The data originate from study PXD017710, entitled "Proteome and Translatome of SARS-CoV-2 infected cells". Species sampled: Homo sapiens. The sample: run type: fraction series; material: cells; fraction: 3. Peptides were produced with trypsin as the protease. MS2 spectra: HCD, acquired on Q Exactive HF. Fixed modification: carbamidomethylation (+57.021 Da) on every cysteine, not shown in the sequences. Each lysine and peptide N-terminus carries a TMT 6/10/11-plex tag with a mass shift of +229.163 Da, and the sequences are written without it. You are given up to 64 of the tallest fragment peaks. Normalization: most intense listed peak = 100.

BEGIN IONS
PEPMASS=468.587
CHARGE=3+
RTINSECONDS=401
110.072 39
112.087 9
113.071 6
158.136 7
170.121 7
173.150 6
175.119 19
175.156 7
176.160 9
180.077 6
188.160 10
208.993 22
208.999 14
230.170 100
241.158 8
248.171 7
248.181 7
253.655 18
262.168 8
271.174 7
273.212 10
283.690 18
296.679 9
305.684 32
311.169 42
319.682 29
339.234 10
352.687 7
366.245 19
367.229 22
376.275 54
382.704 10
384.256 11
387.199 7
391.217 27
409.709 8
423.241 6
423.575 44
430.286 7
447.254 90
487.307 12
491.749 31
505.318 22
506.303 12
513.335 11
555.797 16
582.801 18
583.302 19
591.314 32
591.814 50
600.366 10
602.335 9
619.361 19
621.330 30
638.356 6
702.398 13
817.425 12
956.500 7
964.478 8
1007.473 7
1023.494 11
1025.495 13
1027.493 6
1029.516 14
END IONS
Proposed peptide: HRDM[Oxidation]NEK
Assignment confidence: 0.99
Elemental formula: C52[13C]8H100N16[15N]2O18S
Matched intensity: 48%
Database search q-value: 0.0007
Organism: Homo sapiens
Observed mass: 1402.739 Da
Assigned peaks: immonium H at 110.07 | immonium R-NH3 at 112.09 | intact tag at 230.17 | b2-NH3++ at 253.66 | b2++ at 262.17 | b3-NH3++ at 311.17 | b3++ at 319.68 | a1 at 339.23 | b1 at 367.23 | y1 at 376.28 | precursor-CH4SO+++ at 447.25 | y2-H2O at 487.31 | y2 at 505.32 | b2-NH3 at 506.30 | y3-NH3 at 602.34 | y3 at 619.36 | b3-NH3 at 621.33 | b3 at 638.36 | y4-CH4SO at 702.40 | y5-CH4SO at 817.43 | b6-CH4SO at 964.48